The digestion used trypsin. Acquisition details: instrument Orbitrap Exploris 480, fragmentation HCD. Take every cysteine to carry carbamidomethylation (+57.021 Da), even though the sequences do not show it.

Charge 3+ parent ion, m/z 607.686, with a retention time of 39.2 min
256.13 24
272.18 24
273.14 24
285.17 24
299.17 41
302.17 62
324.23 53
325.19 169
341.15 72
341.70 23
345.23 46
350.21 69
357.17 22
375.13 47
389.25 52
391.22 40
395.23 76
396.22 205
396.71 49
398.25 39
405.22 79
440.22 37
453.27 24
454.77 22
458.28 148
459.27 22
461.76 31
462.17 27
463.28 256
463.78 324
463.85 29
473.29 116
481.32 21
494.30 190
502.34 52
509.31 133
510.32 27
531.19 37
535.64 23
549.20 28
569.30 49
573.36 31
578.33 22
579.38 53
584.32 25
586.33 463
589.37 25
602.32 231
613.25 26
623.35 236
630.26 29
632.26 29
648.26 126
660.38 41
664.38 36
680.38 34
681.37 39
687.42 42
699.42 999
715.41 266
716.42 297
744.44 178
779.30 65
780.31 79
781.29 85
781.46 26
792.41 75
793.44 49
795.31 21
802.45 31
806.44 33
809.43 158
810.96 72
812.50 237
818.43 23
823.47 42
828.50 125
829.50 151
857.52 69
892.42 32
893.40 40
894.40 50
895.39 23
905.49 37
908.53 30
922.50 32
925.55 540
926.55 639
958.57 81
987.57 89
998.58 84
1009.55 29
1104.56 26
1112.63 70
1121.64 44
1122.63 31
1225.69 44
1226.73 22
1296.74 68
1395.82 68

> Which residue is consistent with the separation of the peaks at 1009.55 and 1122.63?
Gap of 113.08 observed, consistent with residue mass 113.08 for leucine or isoleucine (L/I).

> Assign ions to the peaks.
299.17 is internal QVA; 302.17 is y(3); 325.19 is internal VPQ; 341.70 is y(6)-NH3^2; 350.21 is y(6)^2; 396.22 is internal PQVA; 398.25 is internal LQR; 458.28 is y(4); 509.31 is internal PQVAI; 569.30 is y(5)-NH3; 578.33 is b(6)-H2O; 586.33 is y(5); 623.35 is internal PQVAIN; 699.42 is y(6); 802.45 is y(14)-NH3^2; 806.44 is b(8)-NH3; 810.96 is y(14)^2; 812.50 is y(7); 823.47 is b(8); 998.58 is y(8); 1009.55 is b(9); 1112.63 is y(9); 1122.63 is b(10); 1225.69 is y(10); 1296.74 is y(11); 1395.82 is y(12)

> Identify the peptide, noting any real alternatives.
TVPQVAINWLLQRPSV - 0.99

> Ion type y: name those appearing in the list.
y3, y4, y5, y6, y7, y8, y9, y10, y11, y12 and y14.

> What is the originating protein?
Oxidoreductase, aldo/keto reductase family (MXAN_7043, Q1CWR7), residues 272 to 287.

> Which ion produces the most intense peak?
The peak at m/z 699.42 is y(6): the last 6 residues (LQRPSV), charge 1+.

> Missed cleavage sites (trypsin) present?
Missed sites: 0.